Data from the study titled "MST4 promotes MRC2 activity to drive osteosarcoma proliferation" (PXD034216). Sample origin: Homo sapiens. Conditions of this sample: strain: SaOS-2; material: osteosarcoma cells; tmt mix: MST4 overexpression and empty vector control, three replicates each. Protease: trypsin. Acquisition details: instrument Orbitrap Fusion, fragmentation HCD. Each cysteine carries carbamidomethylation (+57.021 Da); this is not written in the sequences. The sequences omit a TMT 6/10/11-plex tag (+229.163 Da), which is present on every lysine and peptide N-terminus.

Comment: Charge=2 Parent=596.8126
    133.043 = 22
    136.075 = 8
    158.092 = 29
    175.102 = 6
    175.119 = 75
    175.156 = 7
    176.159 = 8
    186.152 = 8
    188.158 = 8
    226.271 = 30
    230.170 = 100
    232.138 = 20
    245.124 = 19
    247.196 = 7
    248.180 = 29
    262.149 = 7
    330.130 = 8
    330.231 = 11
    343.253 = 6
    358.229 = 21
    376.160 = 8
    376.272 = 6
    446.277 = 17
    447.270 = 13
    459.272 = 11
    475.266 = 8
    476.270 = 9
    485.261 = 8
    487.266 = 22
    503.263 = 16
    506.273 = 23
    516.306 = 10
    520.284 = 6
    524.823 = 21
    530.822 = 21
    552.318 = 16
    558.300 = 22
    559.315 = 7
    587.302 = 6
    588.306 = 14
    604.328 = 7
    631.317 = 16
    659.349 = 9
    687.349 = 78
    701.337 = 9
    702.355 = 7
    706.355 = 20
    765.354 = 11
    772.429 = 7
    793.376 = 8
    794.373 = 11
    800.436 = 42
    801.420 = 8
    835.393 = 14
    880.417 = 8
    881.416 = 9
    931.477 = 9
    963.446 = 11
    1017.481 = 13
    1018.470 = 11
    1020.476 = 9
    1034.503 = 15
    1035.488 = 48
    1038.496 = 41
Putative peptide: QEAELMSR (99%)
Mods: only the fixed ones | Chemical formula: C46[13C]4H86N13[15N]O17S | Calculated mass: 1191.6121 Da | Precursor mass error: -1.2 ppm | Matched intensity: 48% | Backbone bonds with an ion: 7 of 7 | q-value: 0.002 | Organism: Homo sapiens | Measured neutral mass: 1191.611 Da
Fragment assignments: y1-NH3 = 158.09, y1 = 175.12, tag ion = 230.17, y2-NH3 = 245.12, y2 = 262.15, internal-EAE = 330.13, a1 = 330.23, b1 = 358.23, y3-NH3 = 376.16, a2 = 459.27, b2 = 487.27, y4 = 506.27, b3 = 558.30, prec-NH3²⁺ = 588.31, b4 = 687.35, y6 = 706.36, b5 = 800.44, y7 = 835.39, b6 = 931.48